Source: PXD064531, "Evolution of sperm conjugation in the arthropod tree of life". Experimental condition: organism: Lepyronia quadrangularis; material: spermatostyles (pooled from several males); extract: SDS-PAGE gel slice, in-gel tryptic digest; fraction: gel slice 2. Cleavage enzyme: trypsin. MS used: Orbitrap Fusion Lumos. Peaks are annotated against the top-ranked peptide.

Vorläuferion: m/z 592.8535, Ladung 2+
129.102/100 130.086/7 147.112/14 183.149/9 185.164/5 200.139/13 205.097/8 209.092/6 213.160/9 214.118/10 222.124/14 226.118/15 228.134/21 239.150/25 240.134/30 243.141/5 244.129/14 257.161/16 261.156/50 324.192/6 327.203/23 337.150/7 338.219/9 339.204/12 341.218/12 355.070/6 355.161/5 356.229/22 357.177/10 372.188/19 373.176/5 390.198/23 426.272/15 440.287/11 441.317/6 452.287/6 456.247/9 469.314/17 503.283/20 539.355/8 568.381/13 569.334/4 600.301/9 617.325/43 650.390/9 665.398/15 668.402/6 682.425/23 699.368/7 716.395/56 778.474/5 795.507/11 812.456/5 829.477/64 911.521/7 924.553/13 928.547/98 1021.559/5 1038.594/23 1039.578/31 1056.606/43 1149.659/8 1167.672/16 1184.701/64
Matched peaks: y1 +K (147.112), y4 +QT[Formyl]V (503.283), y5 +N (617.325), y6 +V (716.395), y7 +I (829.477), y8 +V (928.547), y9 +Q (1056.606), b2 +KQ (257.161), b3 +V (356.229), b4 +I (469.314), b5 +V (568.381), b6 +N (682.425), b9 +QT[Formyl]V (1038.594), y1-H2O (129.102), y1-NH3 (130.086), y5-NH3 (600.301), y6-NH3 (699.368), y7-NH3 (812.456), y8-NH3 (911.521), y9-NH3 (1039.578), b2-H2O (239.150), b2-NH3 (240.134), b3-H2O (338.219), b3-NH3 (339.204), b4-NH3 (452.287), b6-NH3 (665.398), b9-NH3 (1021.559), a4 (441.317), precursor (1184.701), int. VI-CO (185.164), int. QV-CO (200.139), int. VI (213.160), int. VN (214.118), int. QV (228.134), int. IVN (327.203), int. QVI (341.218), int. QT[Formyl]V (357.177), int. VIVN (426.272), int. QVIV (440.287)
Hits:
1. KQVIVNQT[Formyl]VK [moderate]
Neutral mass: 1183.692 Da